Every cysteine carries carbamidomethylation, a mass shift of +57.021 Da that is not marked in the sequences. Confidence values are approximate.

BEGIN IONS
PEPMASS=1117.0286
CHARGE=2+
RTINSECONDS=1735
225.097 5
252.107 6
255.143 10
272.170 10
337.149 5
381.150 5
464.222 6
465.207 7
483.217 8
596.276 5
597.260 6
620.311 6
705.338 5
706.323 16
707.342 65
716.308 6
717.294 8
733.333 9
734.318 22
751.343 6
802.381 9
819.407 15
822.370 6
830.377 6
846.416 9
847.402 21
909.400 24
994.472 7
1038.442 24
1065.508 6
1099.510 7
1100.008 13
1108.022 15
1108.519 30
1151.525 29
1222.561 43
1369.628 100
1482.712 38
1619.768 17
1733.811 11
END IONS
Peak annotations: 272.170: y2, 620.311: y6, 707.342: y7, 822.370: y8, 909.400: y9, 1038.442: y10, 1151.525: y11, 1222.561: y12, 1369.628: y13, 1482.712: y14, 1619.768: y15, 1733.811: y16, 751.343: b6, 255.143: y2-17, 225.097: b2-18, 483.217: b4-17, 596.276: b5-18, 597.260: b5-17, 733.333: b6-18, 734.318: b6-17, 846.416: b7-18, 847.402: b7-17, 994.472: b8-17, 1065.508: b9-17, 1108.022: p-18^2+, 1108.519: p-17^2+, 252.107: NH internal, 381.150: ENH internal
Best hit: QNKENHIFALESDSGGFSPR - 0.99
Modified residues: none | Molecular formula: C96H145N29O33 | Monoisotopic mass: 2232.0560 Da | Precursor mass error: -6.0 ppm | Intensity explained: 84% | Bond coverage: 12 of 19 | Measured neutral mass: 2232.043 Da

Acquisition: The specimen is from Flavobacterium johnsoniae UW101. The proteins had been digested by trypsin. Source instrument: Orbitrap Fusion Lumos.